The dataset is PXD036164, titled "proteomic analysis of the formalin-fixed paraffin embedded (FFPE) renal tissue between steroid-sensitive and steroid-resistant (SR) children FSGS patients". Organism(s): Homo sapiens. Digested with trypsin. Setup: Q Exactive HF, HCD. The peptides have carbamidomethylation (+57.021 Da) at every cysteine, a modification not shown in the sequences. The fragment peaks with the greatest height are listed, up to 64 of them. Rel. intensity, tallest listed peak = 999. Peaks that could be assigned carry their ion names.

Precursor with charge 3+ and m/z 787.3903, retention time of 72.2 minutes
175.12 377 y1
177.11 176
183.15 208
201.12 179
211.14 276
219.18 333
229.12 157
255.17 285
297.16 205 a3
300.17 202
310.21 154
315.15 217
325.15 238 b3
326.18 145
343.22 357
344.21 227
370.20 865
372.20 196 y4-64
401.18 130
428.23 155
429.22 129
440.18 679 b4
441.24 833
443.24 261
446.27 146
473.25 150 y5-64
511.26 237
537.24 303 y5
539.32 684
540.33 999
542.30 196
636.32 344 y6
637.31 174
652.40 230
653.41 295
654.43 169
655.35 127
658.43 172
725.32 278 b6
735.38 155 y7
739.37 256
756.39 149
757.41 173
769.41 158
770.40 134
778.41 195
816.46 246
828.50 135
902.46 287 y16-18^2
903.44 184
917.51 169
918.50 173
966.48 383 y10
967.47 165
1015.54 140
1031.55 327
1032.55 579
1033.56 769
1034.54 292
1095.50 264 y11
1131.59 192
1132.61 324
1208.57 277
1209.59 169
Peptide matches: {"(pyro)-QNVDVWLWQLEGSSVVTM(ox)GGR": "good"}
Modified residues: cyclisation to pyroglutamate on the N-terminus and oxidation on M18
Calculated monoisotopic mass: 2359.1267 Da
Mass error: +9.5 ppm
Intensity explained: 22%
Cleavages seen: 9 of 20
From protein: 3-hydroxyanthranilate 3,4-dioxygenase (HAAO, P46952)
Position in protein: 224-244
Observed mass: 2359.149 Da